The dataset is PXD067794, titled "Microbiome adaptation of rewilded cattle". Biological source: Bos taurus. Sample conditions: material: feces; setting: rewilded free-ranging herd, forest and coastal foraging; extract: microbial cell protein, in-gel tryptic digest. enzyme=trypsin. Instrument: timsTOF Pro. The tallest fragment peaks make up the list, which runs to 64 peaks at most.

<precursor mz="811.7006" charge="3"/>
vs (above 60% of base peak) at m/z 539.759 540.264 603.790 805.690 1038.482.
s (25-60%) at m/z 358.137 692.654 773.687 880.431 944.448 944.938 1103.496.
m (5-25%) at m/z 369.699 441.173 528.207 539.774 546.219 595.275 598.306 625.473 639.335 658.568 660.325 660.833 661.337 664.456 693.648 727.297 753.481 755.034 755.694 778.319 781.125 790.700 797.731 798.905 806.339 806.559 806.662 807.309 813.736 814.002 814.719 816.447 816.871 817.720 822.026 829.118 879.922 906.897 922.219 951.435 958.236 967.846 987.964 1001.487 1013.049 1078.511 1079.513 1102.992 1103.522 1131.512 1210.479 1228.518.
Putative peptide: NGGETSEM[Dioxidation]YLIQPEDSSKPYR
Probability: 40%
Measured neutral mass: 2432.080 Da
Peak assignments: 1078.51 (y9), 539.76 (y9 2+), 603.79 (y10 2+), 660.33 (y11 2+), 879.92 (y14 2+), 944.45 (y15 2+), 987.96 (y16 2+), 1038.48 (y17 2+), 1102.99 (y18 2+), 1131.51 (y19 2+), 773.69 (y20 3+), 358.14 (b4), 546.22 (b6), 595.28 (y10-NH3 2+), 441.17 (b5-H2O), 528.21 (b6-H2O), 1210.48 (b11-NH3), 805.69 (parent-H2O 3+), 540.26 (y9 2+ isotope), 660.83 (y11 2+ isotope), 661.34 (y11 2+ 2nd isotope), 880.43 (y14 2+ isotope), 1079.51 (y9 isotope)